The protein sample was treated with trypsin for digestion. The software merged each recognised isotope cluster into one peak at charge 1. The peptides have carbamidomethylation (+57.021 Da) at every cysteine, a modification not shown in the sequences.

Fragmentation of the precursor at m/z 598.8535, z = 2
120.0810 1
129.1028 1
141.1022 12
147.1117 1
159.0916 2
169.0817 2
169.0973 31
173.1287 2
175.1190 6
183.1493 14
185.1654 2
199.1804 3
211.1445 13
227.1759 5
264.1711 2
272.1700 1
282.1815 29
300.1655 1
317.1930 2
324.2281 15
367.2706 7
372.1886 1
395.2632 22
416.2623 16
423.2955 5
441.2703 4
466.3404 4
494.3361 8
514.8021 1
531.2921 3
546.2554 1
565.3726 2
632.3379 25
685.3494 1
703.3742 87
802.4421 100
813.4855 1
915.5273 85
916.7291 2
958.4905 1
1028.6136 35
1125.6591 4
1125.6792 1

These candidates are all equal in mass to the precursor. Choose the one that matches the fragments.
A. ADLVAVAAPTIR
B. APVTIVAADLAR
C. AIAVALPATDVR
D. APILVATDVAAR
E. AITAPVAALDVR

(D)

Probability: 99%
Identified fragments: a2 141.1022, b2 169.0973, y1 175.1190, int(PI-28) 183.1493, int(IL-28) 199.1804, int(PI) 211.1445, int(IL) 227.1759, b3-18 264.1711, b3 282.1815, y3-17 300.1655, y3 317.1930, int(PIL) 324.2281, a4 367.2706, b4 395.2632, y4 416.2623, int(PILV) 423.2955, a5 466.3404, b5 494.3361, y5 531.2921, b6 565.3726, y6 632.3379, y7 703.3742, y8 802.4421, y9 915.5273, y10 1028.6136, y11 1125.6591